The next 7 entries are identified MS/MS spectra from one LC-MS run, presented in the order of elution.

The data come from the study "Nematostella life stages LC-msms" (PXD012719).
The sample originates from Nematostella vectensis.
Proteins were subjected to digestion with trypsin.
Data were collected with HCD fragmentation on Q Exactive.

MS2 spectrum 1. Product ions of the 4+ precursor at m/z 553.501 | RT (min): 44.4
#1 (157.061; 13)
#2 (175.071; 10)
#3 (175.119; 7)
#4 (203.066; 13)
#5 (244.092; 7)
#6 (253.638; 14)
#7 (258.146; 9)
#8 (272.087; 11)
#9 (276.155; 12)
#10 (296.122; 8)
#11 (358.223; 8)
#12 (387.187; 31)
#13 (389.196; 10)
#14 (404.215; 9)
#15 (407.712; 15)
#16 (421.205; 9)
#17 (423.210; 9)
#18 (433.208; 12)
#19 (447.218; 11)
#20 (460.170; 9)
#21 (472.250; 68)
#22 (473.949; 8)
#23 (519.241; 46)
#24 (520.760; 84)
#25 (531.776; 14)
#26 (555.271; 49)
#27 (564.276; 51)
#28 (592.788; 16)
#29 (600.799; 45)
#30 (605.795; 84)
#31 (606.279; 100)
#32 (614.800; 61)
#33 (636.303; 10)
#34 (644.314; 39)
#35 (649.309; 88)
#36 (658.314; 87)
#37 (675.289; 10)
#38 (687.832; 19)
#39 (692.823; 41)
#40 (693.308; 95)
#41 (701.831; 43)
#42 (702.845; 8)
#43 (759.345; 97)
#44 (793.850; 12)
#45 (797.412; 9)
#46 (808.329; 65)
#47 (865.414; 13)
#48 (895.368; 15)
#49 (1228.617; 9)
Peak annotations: 276.16 is y2 | 404.22 is y3 | 519.24 is y4 | 606.28 is y5 | 693.31 is y6 | 808.33 is y7 | 895.37 is y8 | 472.25 is b4 | 658.31 is b6 | 407.71 is b7 2+ | 520.76 is b9 2+ | 564.28 is b10 2+ | 614.80 is b11 2+ | 701.83 is b13 2+ | 759.35 is b14 2+ | 258.15 is y2-H2O | 387.19 is y3-NH3 | 675.29 is y6-H2O | 555.27 is b10-H2O 2+ | 605.80 is b11-H2O 2+ | 649.31 is b12-H2O 2+ | 692.82 is b13-H2O 2+ | 793.85 is b15-H2O 2+ | 157.06 is int. SS-H2O | 175.07 is int. SS | 203.07 is int. SD | 244.09 is int. DQ | 460.17 is int. SDQE
Candidate peptides:
1) RVTDGERPESTSSDSSDQEK with an M+1 precursor	0.99
PTMs: none
Intensity explained: 81%
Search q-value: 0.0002
Protein: Cilia- and flagella-associated protein 36 (NEMVEDRAFT_v1g212454, A7SHQ3)
Residues: 372-391
Residues whose order the peaks leave open: R1-D4, G5-E6, P8-E9, E19-K20

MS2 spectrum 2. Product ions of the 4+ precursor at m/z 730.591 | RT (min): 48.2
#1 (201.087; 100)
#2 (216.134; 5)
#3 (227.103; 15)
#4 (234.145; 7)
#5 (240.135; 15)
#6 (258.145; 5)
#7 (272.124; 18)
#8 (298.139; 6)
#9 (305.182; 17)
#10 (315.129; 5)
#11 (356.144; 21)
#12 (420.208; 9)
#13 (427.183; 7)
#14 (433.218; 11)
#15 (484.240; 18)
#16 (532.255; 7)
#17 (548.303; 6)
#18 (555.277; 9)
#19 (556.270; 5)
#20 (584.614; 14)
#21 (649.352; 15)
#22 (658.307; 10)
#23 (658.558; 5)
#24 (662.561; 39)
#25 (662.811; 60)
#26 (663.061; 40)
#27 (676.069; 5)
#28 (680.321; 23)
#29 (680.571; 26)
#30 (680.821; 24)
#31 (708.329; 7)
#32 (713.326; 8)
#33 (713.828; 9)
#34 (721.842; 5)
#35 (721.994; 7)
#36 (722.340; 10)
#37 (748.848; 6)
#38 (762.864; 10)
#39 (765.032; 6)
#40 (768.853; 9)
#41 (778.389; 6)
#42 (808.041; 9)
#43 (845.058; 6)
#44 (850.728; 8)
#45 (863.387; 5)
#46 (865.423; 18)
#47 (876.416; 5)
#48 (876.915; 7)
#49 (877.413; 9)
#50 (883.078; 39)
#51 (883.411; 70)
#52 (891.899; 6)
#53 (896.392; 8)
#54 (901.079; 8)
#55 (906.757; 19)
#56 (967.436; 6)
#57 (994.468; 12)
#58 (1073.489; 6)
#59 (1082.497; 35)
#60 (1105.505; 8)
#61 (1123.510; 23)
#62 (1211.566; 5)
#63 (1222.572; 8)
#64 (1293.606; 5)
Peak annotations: 234.15 is y2 | 305.18 is y3 | 420.21 is y4 | 548.30 is y5 | 649.35 is y6 | 778.39 is y7 | 865.42 is y8 | 433.22 is y8 2+ | 994.47 is y9 | 1123.51 is y10 | 1222.57 is y11 | 1293.61 is y12 | 768.85 is y14 2+ | 876.42 is y16 2+ | 584.61 is y16 3+ | 1082.50 is y20 2+ | 721.99 is y20 3+ | 850.73 is y23 3+ | 883.08 is y24 3+ | 662.56 is y24 4+ | 906.76 is y25 3+ | 680.32 is y25 4+ | 201.09 is b2 | 272.12 is b3 | 216.13 is y2-H2O | 1105.51 is y10-H2O | 1073.49 is y20-H2O 2+ | 227.10 is int. PE | 240.14 is int. EK-H2O | 258.15 is int. EK | 298.14 is int. EAP | 315.13 is int. DQA | 356.14 is int. PEE | 427.18 is int. EAPE | 484.24 is int. PEEK | 662.81 is y24 4+ iso1 | 663.06 is y24 4+ iso2 | 680.57 is y25 4+ iso1 | 680.82 is y25 4+ iso2 | 876.92 is y16 2+ iso1 | 877.41 is y16 2+ iso2 | 883.41 is y24 3+ iso1
Candidate peptides:
1) AEAPEEKPAEDSKDQAVEESETKDASK with an M+1 precursor	0.99
PTMs: none
Intensity explained: 84%
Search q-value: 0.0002
Protein: Uncharacterized protein (NEMVEDRAFT_v1g248322, A7T099)
Residues: 18-44
Residues whose order the peaks leave open: A1-E2, E5-K7, P8-D11, S12-K13, D14-Q15, S26-K27

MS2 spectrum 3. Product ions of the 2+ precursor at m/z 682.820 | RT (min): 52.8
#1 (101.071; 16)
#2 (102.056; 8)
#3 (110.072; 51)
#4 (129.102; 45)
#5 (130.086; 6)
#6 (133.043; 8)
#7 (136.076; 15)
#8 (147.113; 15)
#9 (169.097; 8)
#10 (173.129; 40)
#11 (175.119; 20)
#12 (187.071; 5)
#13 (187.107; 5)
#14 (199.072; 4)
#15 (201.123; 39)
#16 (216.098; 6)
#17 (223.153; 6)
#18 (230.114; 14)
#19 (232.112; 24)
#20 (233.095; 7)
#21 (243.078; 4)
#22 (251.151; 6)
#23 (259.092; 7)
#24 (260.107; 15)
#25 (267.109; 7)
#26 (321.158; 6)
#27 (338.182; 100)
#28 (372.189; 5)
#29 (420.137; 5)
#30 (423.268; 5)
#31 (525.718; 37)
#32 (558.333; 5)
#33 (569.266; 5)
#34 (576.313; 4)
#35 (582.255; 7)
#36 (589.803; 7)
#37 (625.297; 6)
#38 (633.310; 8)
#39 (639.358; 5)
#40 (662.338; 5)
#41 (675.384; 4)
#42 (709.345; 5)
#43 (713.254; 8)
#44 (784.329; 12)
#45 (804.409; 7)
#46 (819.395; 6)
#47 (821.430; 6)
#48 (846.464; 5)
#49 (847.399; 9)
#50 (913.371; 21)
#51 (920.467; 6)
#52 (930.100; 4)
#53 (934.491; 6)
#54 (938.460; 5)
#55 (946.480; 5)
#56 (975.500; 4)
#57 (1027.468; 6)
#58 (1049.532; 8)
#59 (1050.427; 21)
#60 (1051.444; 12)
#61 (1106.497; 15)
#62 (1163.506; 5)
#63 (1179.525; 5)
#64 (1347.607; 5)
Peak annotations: 175.12 is y1 | 338.18 is y2 | 784.33 is y6 | 913.37 is y7 | 1050.43 is y8 | 525.72 is y8 2+ | 1163.51 is y9 | 582.26 is y9 2+ | 201.12 is b2 | 709.35 is b6 | 321.16 is y2-NH3 | 173.13 is a2 | 223.15 is int. IH-CO | 251.15 is int. IH | 259.09 is int. EE | 267.11 is int. HE | 102.06 is immonium E | 110.07 is immonium H | 136.08 is immonium Y
Candidate peptides:
1) TVIHEEAMDYR with an M+1 precursor	0.99
PTMs: none
Intensity explained: 53%
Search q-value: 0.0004
Protein: Golgi apparatus protein 1 (NEMVEDRAFT_v1g81294, A7RHA9)
Residues: 879-889
Residues whose order the peaks leave open: T1-V2, A7-D9

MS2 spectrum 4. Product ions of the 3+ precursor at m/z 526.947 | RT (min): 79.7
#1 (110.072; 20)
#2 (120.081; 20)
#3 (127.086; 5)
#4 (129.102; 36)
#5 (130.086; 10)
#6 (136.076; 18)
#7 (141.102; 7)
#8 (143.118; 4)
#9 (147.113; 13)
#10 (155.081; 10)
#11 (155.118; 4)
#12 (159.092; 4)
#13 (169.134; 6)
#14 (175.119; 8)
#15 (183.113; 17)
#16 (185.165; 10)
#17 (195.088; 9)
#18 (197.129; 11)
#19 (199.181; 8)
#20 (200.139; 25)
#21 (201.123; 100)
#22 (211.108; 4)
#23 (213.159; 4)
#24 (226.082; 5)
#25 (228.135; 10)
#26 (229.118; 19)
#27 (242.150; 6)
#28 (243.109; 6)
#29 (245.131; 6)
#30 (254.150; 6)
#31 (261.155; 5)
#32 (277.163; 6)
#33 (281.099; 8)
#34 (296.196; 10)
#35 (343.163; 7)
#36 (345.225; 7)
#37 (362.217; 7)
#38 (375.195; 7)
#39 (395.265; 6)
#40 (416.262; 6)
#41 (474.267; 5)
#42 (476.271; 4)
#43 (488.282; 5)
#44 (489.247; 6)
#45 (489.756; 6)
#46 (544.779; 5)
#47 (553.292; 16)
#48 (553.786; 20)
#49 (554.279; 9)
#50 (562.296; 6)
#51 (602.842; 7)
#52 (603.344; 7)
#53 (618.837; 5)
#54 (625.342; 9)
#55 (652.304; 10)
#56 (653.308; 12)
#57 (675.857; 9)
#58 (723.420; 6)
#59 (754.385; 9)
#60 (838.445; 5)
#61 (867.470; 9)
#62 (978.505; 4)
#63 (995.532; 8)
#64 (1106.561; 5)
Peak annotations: 147.11 is y1 | 261.16 is y2 | 375.20 is y3 | 488.28 is y4 | 625.34 is y5 | 754.39 is y6 | 867.47 is y7 | 995.53 is y8 | 562.30 is y9 2+ | 618.84 is y10 2+ | 675.86 is y11 2+ | 229.12 is b2 | 343.16 is b3 | 129.10 is y1-H2O | 130.09 is y1-NH3 | 978.51 is y8-NH3 | 489.76 is y8-NH3 2+ | 1106.56 is y9-NH3 | 553.29 is y9-H2O 2+ | 553.79 is y9-NH3 2+ | 211.11 is b2-H2O | 201.12 is a2 | 200.14 is int. LN-CO | 228.14 is int. LN | 242.15 is int. IQ | 110.07 is immonium H
Candidate peptides:
1) DLNIQQIEHLNNK	0.99
PTMs: none
Intensity explained: 56%
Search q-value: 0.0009
Protein: UTP--glucose-1-phosphate uridylyltransferase (NEMVEDRAFT_v1g178554, A7RIW3)
Residues: 135-147
Cleavage: one end was not made by the enzyme
Residues whose order the peaks leave open: D1-L2

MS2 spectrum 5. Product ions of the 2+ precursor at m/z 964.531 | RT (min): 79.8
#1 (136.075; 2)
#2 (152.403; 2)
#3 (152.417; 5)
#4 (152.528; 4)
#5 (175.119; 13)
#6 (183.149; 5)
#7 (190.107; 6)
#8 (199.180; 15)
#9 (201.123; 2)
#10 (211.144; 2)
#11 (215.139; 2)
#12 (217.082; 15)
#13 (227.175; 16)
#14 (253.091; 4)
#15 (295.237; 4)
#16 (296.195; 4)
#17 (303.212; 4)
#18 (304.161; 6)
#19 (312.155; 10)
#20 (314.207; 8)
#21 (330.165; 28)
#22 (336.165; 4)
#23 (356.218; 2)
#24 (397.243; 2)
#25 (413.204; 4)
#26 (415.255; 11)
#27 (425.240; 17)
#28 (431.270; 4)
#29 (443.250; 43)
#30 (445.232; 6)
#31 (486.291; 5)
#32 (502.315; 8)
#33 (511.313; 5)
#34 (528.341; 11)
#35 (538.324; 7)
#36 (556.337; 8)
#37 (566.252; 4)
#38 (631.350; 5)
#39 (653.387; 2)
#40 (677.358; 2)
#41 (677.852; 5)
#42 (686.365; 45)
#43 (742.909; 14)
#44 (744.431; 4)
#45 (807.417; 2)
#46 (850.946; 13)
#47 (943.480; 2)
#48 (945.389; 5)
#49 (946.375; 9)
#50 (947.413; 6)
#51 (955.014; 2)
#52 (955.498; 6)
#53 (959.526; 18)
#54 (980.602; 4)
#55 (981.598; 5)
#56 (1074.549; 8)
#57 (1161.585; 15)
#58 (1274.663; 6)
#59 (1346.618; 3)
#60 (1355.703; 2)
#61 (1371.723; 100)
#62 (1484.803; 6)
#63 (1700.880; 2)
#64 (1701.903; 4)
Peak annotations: 175.12 is y1 | 303.21 is y2 | 431.27 is y3 | 502.32 is y4 | 631.35 is y5 | 744.43 is y6 | 959.53 is y8 | 1074.55 is y9 | 1161.59 is y10 | 1274.66 is y11 | 1371.72 is y12 | 686.37 is y12 2+ | 1484.80 is y13 | 742.91 is y13 2+ | 807.42 is y14 2+ | 1700.88 is y15 | 850.95 is y15 2+ | 227.18 is b2 | 314.21 is b3 | 443.25 is b4 | 556.34 is b5 | 653.39 is b6 | 677.36 is y12-H2O 2+ | 677.85 is y12-NH3 2+ | 296.20 is b3-H2O | 425.24 is b4-H2O | 538.32 is b5-H2O | 199.18 is a2 | 415.26 is a4 | 528.34 is a5 | 955.01 is parent-H2O 2+ | 183.15 is int. LP-CO | 201.12 is int. LS | 211.14 is int. LP | 217.08 is int. SE | 312.16 is int. LSE-H2O | 330.17 is int. LSE | 413.20 is int. PLSD
Candidate peptides:
1) ILSELPLSDSQLEAQKR with an M+1 precursor	0.99
PTMs: none
Intensity explained: 82%
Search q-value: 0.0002
Protein: Pleiotropic regulator 1 (NEMVEDRAFT_v1g247133, A7SSI1)
Residues: 124-140
Residues whose order the peaks leave open: S10-Q11

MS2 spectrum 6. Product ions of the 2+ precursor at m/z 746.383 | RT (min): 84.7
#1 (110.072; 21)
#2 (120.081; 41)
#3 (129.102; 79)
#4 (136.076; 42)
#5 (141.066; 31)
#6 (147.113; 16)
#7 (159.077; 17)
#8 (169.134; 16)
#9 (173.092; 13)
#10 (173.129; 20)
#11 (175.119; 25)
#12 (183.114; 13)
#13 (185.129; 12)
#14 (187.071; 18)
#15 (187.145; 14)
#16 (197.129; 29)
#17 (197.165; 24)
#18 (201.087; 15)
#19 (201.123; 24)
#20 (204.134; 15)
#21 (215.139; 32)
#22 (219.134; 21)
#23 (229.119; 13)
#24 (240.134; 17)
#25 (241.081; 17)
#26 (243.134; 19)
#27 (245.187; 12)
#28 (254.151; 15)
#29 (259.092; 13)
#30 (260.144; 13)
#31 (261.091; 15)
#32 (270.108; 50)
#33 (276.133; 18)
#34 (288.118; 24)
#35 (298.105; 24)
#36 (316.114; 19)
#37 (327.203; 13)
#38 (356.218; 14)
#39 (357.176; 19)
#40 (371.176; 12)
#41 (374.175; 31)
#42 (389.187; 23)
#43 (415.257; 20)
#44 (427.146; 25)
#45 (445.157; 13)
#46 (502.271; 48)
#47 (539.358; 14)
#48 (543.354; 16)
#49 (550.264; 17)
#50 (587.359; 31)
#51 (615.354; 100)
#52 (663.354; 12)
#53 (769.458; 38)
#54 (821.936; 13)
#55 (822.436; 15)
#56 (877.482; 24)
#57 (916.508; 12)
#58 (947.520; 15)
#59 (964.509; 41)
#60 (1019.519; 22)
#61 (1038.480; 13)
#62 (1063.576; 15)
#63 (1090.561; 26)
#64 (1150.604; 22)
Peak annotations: 147.11 is y1 | 204.13 is y2 | 550.26 is y5 | 663.35 is y6 | 1019.52 is y9 | 1090.56 is y10 | 159.08 is b2 | 288.12 is b3 | 129.10 is y1-H2O | 141.07 is b2-H2O | 270.11 is b3-H2O
Candidate peptides:
1) GTEIADIQLSQMGK with an M+1 precursor	0.99
PTMs: none
Intensity explained: 21%
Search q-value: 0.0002
Protein: Vacuolar-sorting protein SNF8 (NEMVEDRAFT_v1g178046, A7RHS4)
Residues: 25-38
Residues whose order the peaks leave open: G1-T2, D6-Q8, S10-M12

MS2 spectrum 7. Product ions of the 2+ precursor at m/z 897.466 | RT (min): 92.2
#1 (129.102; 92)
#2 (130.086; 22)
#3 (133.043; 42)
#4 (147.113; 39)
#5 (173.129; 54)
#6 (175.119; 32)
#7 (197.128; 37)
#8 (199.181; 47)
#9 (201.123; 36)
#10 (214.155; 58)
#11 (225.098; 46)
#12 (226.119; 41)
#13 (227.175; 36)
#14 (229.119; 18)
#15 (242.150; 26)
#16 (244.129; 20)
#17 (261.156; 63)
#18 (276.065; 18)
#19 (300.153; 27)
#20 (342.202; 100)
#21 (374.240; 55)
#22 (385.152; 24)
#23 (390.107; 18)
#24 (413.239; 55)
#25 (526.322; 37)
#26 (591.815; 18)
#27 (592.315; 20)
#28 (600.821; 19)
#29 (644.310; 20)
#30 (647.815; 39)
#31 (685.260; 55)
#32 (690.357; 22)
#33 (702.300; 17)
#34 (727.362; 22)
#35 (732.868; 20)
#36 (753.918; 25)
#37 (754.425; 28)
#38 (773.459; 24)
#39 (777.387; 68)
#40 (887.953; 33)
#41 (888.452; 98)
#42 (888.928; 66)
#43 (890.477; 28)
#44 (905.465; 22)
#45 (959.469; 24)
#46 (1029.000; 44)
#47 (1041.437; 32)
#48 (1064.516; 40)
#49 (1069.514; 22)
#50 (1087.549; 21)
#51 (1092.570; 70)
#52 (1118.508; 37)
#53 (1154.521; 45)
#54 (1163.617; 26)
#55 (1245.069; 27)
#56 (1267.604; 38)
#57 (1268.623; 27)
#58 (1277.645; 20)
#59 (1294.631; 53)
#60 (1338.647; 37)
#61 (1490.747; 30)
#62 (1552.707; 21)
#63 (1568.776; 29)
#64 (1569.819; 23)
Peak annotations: 147.11 is y1 | 1041.44 is y8 | 1154.52 is y9 | 1267.60 is y10 | 1338.65 is y11 | 227.18 is b2 | 342.20 is b3 | 526.32 is b5 | 129.10 is y1-H2O | 130.09 is y1-NH3 | 199.18 is a2 | 887.95 is parent-H2O 2+ | 888.45 is parent-NH3 2+ | 300.15 is int. DIA | 413.24 is int. IDIA
Candidate peptides:
1) IIDIAIIDDEDYEKK with an M+1 precursor	0.99
PTMs: none
Intensity explained: 31%
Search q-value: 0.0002
Protein: Calx-beta domain-containing protein (NEMVEDRAFT_v1g239709, A7RP49)
Residues: 600-614
Residues whose order the peaks leave open: D8-K14